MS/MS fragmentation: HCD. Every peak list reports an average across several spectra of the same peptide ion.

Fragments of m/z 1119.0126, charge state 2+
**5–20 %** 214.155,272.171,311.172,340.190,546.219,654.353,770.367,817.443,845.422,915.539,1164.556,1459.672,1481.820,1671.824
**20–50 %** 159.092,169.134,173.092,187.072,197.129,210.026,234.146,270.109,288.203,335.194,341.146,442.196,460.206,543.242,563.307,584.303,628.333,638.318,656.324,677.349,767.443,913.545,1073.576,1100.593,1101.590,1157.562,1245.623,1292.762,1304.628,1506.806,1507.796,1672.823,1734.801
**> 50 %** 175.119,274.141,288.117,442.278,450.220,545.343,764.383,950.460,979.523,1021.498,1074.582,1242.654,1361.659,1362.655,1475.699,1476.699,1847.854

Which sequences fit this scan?
- GETAM[+15.9949]T[+42.0106]INGPWAWSNIDTSK, probability 99%

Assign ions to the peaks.
| m/z | ion |
|---|---|
| 159.092 | imm. W |
| 187.072 | b2 |
| 234.146 | y2 |
| 270.109 | b3-H2O |
| 288.117 | b3 |
| 335.194 | y3 |
| 341.146 | b4-H2O |
| 442.196 | b5-CH4SO |
| 450.220 | y4 |
| 563.307 | y5 |
| 677.349 | y6 |
| 764.383 | y7 |
| 950.460 | y8 |
| 1021.498 | y9 |
| 1304.628 | y11 |
| 1361.659 | y12 |
| 1362.655 | y12 13C |
| 1475.699 | y13 |
| 1476.699 | y13 13C |

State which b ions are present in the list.
b2 and b3.

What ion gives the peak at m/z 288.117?
You are looking at b3 at m/z 288.117, which corresponds to the first 3 residues (GET), charge 1+.

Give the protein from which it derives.
Maltose/maltodextrin-binding periplasmic protein (malE, P0AEX9), residues 246 to 265.

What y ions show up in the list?
y2, y3, y4, y5, y6, y7, y8, y9, y11, y12 and y13.